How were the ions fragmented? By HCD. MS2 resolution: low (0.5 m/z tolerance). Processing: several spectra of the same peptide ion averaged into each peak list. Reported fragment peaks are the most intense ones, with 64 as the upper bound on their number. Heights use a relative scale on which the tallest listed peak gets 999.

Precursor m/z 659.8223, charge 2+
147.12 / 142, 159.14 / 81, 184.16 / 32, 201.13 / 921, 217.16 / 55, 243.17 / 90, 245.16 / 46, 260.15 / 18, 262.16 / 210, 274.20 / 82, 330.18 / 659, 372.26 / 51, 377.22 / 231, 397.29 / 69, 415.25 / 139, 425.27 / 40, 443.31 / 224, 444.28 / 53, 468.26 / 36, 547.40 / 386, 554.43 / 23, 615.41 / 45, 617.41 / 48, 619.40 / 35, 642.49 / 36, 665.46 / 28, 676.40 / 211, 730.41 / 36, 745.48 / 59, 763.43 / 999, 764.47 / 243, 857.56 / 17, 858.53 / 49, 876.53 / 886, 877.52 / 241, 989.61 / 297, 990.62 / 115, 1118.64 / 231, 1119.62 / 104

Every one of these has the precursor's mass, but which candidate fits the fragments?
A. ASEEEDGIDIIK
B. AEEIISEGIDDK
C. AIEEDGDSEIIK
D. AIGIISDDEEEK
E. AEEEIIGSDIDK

Option B. Totals of matched b and y ions: 4 for A, 12 for B, 6 for C, 3 for D and 6 for E.

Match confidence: 99%
Assigned peaks: y(1) 147.12; b(2)-NH3 184.16; b(2) 201.13; y(2)-NH3 245.16; y(2) 262.16; b(3) 330.18; y(3) 377.22; a(4) 415.25; b(4)-H2O 425.27; b(4) 443.31; b(4) isotope 444.28; y(5) 547.40; y(6) 676.40; y(7)-H2O 745.48; y(7) 763.43; y(7) isotope 764.47; y(8)-H2O 858.53; y(8) 876.53; y(8) isotope 877.52; y(9) 989.61; y(9) isotope 990.62; y(10) 1118.64; y(10) isotope 1119.62